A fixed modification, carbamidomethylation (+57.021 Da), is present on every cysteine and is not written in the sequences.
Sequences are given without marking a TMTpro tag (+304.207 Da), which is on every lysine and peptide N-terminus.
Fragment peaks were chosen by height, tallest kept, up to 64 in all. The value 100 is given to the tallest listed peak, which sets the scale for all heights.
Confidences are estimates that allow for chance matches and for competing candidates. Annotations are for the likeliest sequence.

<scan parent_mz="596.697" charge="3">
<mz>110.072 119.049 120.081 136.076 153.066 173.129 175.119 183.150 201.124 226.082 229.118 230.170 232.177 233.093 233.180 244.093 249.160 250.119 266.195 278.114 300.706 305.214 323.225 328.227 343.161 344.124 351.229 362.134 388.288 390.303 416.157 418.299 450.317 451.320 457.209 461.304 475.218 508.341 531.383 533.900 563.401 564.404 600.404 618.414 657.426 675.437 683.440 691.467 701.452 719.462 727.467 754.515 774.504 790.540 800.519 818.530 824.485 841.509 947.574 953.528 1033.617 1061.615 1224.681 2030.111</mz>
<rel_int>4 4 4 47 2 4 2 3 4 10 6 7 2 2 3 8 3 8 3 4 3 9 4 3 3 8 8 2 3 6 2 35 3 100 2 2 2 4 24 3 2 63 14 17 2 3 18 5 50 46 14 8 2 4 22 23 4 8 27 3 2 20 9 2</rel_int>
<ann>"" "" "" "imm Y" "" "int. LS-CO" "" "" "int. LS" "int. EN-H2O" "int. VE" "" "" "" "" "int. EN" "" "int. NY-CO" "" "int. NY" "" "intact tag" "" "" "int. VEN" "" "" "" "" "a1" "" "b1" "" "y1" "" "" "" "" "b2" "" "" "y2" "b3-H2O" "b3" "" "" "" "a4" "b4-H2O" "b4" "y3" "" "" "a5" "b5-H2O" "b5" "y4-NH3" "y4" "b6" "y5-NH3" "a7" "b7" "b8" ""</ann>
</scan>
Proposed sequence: ILSTVENYLK (confidence 99%)
Modified residues: only the fixed ones
Elemental formula: C70[13C]14H140N14[15N]4O23
Calculated mass: 1787.0690 Da
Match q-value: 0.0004
Source protein: Nuclear cap-binding protein subunit 1 (LOC103054400, A0A9F2WJI4)
Precursor neutral mass: 1787.069 Da
Stretches of unproven order: none

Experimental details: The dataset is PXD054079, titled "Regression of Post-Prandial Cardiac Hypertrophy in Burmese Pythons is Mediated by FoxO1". This sample is of Python bivittatus origin. Protein cleavage by trypsin. Data acquired on Q Exactive HF-X. Fragment m/z values are singly charged equivalents where a charge could be assigned, and as recorded otherwise.